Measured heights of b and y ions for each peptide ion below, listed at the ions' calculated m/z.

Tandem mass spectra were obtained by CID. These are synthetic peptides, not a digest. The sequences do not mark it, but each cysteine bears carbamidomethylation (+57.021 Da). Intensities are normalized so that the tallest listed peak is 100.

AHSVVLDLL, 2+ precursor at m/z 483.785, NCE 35
198.106 1 b4++
209.103 1 b2
245.186 9 y2
296.135 1 b3
304.182 1 b6++
360.213 7 y3
361.695 5 b7++
395.204 4 b4
418.237 100 b8++
448.266 1 y8++
473.297 6 y4
494.272 12 b5
572.365 2 y5
607.356 16 b6
671.434 1 y6
722.383 33 b7
758.466 1 y7
835.467 41 b8
895.525 1 y8

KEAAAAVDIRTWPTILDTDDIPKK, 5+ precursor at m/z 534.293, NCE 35
165.095 1 b3++
186.634 5 y3++
236.132 2 b5++
239.138 1 y6+++
243.176 36 y4++
258.145 3 b2
271.650 6 b6++
272.820 1 y7+++
275.208 2 y2
300.689 33 y5++
311.163 1 y8+++
321.184 15 b7++
329.182 2 b3
342.529 1 b10+++
348.857 14 y9+++
358.203 2 y6++
372.261 80 y3
376.212 1 b11+++
378.698 4 b8++
386.552 14 y10+++
400.219 6 b4
408.727 13 y7++
420.234 1 y11+++
435.240 2 b9++
438.238 11 b12+++
466.240 33 y8++
470.589 5 b13+++
471.256 24 b5
485.345 13 y4
504.272 45 b14+++
513.291 11 b10++
514.612 9 y13+++
522.782 77 y9++
541.967 58 b15+++
542.293 58 b6
563.814 15 b11++
579.324 34 y10++
579.661 34 b16+++
600.328 10 y15+++
600.372 10 y5
618.004 3 b17+++
629.848 11 y11++
638.023 14 y16+++
641.362 9 b7
651.686 1 b18+++
656.854 82 b12++
678.374 28 y12++
690.029 1 b19+++
705.380 16 b13++
709.388 26 y18+++
715.398 2 y6
756.389 100 b8
766.065 1 b21+++
771.414 3 y13++
780.425 1 y21+++
798.416 1 b22+++
812.446 24 b15++
816.446 2 y7
821.938 1 y14++
847.118 1 y23+++
868.988 1 b16++
869.473 2 b9
926.502 1 b17++
931.473 3 y8
956.531 1 y16++
1025.574 1 b10
1034.539 1 b19++
1044.557 1 y9
1092.053 1 b20++
1126.621 1 b11
1148.595 1 b21++
1157.641 1 y10
1205.652 1 y22++
1270.174 1 y23++
1312.701 1 b12
1409.754 1 b13
1623.885 1 b15
1736.969 1 b16

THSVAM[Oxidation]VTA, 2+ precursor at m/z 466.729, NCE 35
191.103 11 y2
213.111 1 b4++
239.114 2 b2
290.171 3 y3
322.147 1 b6++
326.146 1 b3
371.681 7 b7++
422.205 100 b8++
425.214 2 b4
437.206 3 y4
496.251 2 b5
508.244 1 y5
607.312 1 y6
643.287 7 b6
694.344 1 y7
742.355 25 b7
831.403 1 y8
843.403 2 b8

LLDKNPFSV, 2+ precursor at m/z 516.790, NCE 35
205.118 15 y2
227.175 35 b2
341.200 2 b6++
342.202 4 b3
352.187 1 y3
403.706 13 y7++
414.734 3 b7++
449.239 23 y4
458.250 73 b8++
460.248 5 y8++
470.297 7 b4
563.282 7 y5
584.340 11 b5
681.393 1 b6
691.377 7 y6
806.404 100 y7
828.461 35 b7
915.493 9 b8
919.488 4 y8

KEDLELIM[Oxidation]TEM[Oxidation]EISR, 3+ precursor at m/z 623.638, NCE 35
175.119 1 y1
187.090 1 b3++
188.121 1 y3++
258.145 2 b2
262.151 30 y2
308.153 1 b5++
326.160 6 y5++
364.695 3 b6++
373.172 4 b3
375.235 15 y3
390.681 4 y6++
421.237 13 b7++
441.205 24 y7++
486.256 19 b4
494.755 40 b8++
504.278 21 y4
514.723 95 y8++
545.278 13 b9++
571.265 33 y9++
609.800 29 b10++
615.298 41 b5
651.313 63 y5
683.317 14 b11++
692.328 8 y11++
728.383 82 b6
747.839 31 b12++
748.870 6 y12++
780.356 21 y6
804.381 36 b13++
806.384 2 y13++
841.467 100 b7
847.897 24 b14++
870.905 4 y14++
881.403 53 y7
988.502 16 b8
1028.439 28 y8
1089.550 3 b9
1141.523 1 y9
1218.592 2 b10
1494.670 1 b12

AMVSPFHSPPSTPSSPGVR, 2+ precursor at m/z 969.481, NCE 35
274.187 1 y2
302.153 1 b3
331.209 1 y3
389.185 1 b4
428.262 4 y4
444.233 1 y9++
486.238 1 b5
492.759 1 y10++
515.294 1 y5
526.255 1 b10++
541.285 4 y11++
584.801 1 y12++
602.326 1 y6
620.295 1 b12++
633.307 1 b6
653.331 3 y13++
699.378 15 y7
712.337 1 b14++
726.865 1 y14++
770.365 14 b7
775.392 22 y15++
800.426 3 y8
804.380 1 b16++
818.908 12 y16++
832.891 1 b17++
857.397 44 b8
882.425 1 b18++
887.458 3 y9
933.962 1 y18++
954.450 3 b9
984.511 7 y10
1051.503 1 b10
1081.564 100 y11
1138.535 2 b11
1168.596 38 y12
1239.583 4 b12
1305.655 8 y13
1336.635 1 b13
1423.667 1 b14
1452.723 2 y14
1510.699 2 b15
1549.776 4 y15
1607.752 1 b16
1636.808 1 y16
1664.774 1 b17
1735.876 1 y17
1763.842 2 b18